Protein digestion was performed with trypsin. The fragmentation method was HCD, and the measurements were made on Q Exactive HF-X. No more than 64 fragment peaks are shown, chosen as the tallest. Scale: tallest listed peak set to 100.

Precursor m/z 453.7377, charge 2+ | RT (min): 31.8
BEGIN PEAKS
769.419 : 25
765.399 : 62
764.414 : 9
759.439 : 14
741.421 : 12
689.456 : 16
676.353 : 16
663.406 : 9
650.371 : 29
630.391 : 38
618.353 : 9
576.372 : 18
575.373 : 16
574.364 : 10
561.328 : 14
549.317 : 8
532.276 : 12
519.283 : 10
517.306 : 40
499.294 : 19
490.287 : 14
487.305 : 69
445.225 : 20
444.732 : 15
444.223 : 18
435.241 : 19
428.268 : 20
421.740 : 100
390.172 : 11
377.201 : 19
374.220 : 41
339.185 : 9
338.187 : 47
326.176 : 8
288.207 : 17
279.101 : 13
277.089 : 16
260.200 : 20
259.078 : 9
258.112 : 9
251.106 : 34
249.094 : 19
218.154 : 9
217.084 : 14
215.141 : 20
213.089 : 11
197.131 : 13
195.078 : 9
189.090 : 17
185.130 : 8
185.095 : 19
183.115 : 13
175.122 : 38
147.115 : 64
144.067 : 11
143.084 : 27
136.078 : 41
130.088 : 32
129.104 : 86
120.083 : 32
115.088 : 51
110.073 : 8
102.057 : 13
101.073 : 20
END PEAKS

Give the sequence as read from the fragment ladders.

The precursor ion at m/z 453.7377 carries charge 2+, so its neutral mass is 905.461 Da.

y-ion ladder, read starting at the C-terminus, from H2O plus a proton (19.018):
y1 147.115: +128.097 = K
y2 260.200: +113.085 = L/I
y4 517.306: +257.106 = a gap that fits A + W, or E + Q (order open)
y5 630.391: +113.085 = L/I
y6 759.439: +129.048 = E
Step from the final y ion to the whole peptide (MH+): 147.03 = M(+15.99)

b ladder as read from the N-terminus, with a proton (1.007) as the base:
b2 277.089: +276.082 = a gap that fits E + M(+15.99) (order open)
b3 390.172: +113.083 = L/I

Combined: M[Oxidation]EL(257.106 Da)LK. These steps give only the mass of each gap. L is written for L/I.

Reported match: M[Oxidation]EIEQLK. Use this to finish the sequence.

- EQ: calculated 257.101, observed 257.106
Total: 905.453 Da calculated, 905.461 Da from the precursor.

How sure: 98%
Peak labels: 147.115 y1, 260.200 y2, 517.306 y4, 630.391 y5, 759.439 y6, 277.089 b2, 390.172 b3, 129.104 y1-H2O, 130.088 y1-NH3, 499.294 y4-H2O, 741.421 y6-H2O, 213.089 b2-CH4SO, 259.078 b2-H2O, 326.176 b3-CH4SO, 249.094 a2, 421.740 precursor-CH4SO++, 444.732 precursor-H2O++, 445.225 precursor-NH3++, 101.073 imm. Q, 102.057 imm. E